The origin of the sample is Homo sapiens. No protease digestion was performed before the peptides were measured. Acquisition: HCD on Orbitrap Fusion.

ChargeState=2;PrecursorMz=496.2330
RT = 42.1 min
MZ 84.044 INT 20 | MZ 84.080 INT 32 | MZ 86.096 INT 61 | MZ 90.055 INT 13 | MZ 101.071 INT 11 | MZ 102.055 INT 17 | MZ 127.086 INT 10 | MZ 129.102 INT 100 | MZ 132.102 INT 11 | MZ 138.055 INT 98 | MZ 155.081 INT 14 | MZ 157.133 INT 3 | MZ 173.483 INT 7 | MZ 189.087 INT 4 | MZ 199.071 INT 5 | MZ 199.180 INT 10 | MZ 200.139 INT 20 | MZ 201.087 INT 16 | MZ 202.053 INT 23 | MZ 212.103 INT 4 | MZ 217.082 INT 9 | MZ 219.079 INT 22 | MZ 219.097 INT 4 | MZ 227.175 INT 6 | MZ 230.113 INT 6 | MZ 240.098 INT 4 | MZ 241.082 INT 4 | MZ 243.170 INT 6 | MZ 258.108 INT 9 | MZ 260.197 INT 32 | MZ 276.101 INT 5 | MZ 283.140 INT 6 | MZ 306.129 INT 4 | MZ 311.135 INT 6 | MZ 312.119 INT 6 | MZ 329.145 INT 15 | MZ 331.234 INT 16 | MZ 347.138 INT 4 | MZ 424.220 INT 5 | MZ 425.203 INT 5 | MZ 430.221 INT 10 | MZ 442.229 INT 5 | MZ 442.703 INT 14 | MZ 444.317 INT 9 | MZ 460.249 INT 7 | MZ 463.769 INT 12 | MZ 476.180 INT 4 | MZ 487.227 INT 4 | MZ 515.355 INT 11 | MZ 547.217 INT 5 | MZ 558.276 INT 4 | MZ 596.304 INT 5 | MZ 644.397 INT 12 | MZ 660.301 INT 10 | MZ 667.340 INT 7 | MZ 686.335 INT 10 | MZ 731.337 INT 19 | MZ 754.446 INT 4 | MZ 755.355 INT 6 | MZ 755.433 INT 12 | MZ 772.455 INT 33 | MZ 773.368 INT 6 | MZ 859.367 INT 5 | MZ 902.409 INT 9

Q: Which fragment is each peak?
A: immonium E-H2O = 84.044; immonium L/I = 86.096; y(1) = 90.055; immonium Q = 101.071; immonium E = 102.055; a(2) = 199.180; y(2)-H2O = 201.087; y(2) = 219.097; b(2) = 227.175; y(3) = 306.129; precursor-H2O^2 = 487.227; b(5) = 558.276; b(6) = 686.335; b(7)-H2O = 755.355; b(7) = 773.368; b(8) = 902.409

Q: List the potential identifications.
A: LLDDTQSEA
Estimated probability: 0.98
Alternatives: none close
Likely co-fragmented peptide: AM(ox)QEALAKL/2 at m/z 495.77, with y(1) = 132.102; b(2) = 219.079; y(2) = 260.197; y(3) = 331.234; b(3) = 347.138; y(4) = 444.317; b(4) = 476.180; y(5) = 515.355; b(5) = 547.217; y(6) = 644.397; b(6) = 660.301; b(7) = 731.337; y(7) = 772.455